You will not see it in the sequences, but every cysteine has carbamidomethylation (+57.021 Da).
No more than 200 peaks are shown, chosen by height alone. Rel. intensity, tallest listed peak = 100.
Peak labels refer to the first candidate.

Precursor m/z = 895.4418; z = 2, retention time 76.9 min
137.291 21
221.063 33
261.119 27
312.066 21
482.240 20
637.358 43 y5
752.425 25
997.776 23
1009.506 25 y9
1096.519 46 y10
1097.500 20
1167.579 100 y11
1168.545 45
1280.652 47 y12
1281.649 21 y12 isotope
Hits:
- AAFGYIASGAEDTFTLR [probable, 90%]
Theoretical neutral mass: 1788.8683 Da | Protein: L-lactate oxidase (lctO, A0A0H2ZRA5) | Location: 31-47 | Precursor neutral mass: 1788.869 Da

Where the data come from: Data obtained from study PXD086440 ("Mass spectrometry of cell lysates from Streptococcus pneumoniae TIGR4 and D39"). Species in the dataset: Streptococcus pneumoniae TIGR4 and Streptococcus pneumoniae D39. Recorded for this sample: strain: D39; genotype: wild type; material: cell lysate; extract: size-exclusion fractions 4-5, >10 kDa, SDS-PAGE band. The digest was prepared with trypsin. Analysis was carried out on Q Exactive HF.